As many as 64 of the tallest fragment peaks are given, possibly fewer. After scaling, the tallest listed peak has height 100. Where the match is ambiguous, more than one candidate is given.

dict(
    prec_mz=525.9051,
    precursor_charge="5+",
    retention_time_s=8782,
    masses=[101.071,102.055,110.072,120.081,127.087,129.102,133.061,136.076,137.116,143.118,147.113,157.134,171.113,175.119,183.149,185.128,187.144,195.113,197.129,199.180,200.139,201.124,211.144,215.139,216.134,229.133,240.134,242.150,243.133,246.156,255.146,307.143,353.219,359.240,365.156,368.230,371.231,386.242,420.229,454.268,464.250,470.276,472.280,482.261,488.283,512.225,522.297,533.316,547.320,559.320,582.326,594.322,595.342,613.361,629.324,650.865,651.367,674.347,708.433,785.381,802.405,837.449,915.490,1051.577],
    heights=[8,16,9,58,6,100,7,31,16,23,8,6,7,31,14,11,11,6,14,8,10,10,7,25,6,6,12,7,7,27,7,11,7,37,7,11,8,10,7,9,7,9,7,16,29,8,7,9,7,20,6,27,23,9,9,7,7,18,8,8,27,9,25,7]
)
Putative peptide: ELKELIQKELTIGSKLQDAEIAR
Estimated probability: 99%
Modified residues: none
Formula: C115H201N31O38
Theoretical neutral mass: 2624.4749 Da
Error: +5.4 ppm
Explained intensity: 53%
Bond coverage: 14 of 22
Protein: Protein S100-A6 (S100A6, P06703)
Residues: 33-55
Ion assignments:
ion	m/z
Imm-Q	101.07
a1	102.06
int. IG-CO	143.12
int. IA-CO	157.13
int. IG	171.11
y1	175.12
int. IA	185.13
a2	215.14
int. SK	216.13
int. IQ	242.15
b2	243.13
y2	246.16
b3-H2O	353.22
y3	359.24
b3	371.23
int. IGSK	386.24
y4-H2O	470.28
int. KELT	472.28
b4-H2O	482.26
y4	488.28
y9++	522.30
b9-H2O++	547.32
y5	559.32
y11++	594.32
b5-H2O	595.34
b5	613.36
y12++	650.87
y12++ iso1	651.37
y6	674.35
b6-H2O	708.43
y7-NH3	785.38
y7	802.41
y8	915.49

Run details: Taxon: Homo sapiens. Sample details: material: breast tumour tissue (FFPE) spiked with super-SILAC mix. Digest: trypsin. For these spectra the fragmentation method was HCD.